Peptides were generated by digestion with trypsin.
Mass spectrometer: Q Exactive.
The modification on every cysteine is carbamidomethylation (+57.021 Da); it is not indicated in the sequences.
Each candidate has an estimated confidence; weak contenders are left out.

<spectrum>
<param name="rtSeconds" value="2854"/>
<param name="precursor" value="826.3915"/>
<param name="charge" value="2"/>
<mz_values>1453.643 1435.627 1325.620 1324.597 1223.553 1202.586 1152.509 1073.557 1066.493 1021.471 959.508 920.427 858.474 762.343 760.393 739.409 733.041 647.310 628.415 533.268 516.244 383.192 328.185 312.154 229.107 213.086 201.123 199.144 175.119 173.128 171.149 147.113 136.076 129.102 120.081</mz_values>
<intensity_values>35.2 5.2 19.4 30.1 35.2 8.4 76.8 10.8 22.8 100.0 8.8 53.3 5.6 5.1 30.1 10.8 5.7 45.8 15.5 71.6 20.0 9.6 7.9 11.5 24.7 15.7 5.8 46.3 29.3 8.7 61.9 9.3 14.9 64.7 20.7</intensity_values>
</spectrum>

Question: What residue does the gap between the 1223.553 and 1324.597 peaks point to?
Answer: The gap is 101.044, which matches threonine (T), residue mass 101.048.

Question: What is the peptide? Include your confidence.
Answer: VVETAMTCLNPSSSR (prob. 0.99)

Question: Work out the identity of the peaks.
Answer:
171.149  a2
175.119  y1
199.144  b2
328.185  b3
516.244  y5-17
533.268  y5
647.310  y6
760.393  y7
920.427  y8
1021.471  y9
1152.509  y10
1223.553  y11
1324.597  y12
1435.627  y13-18
1453.643  y13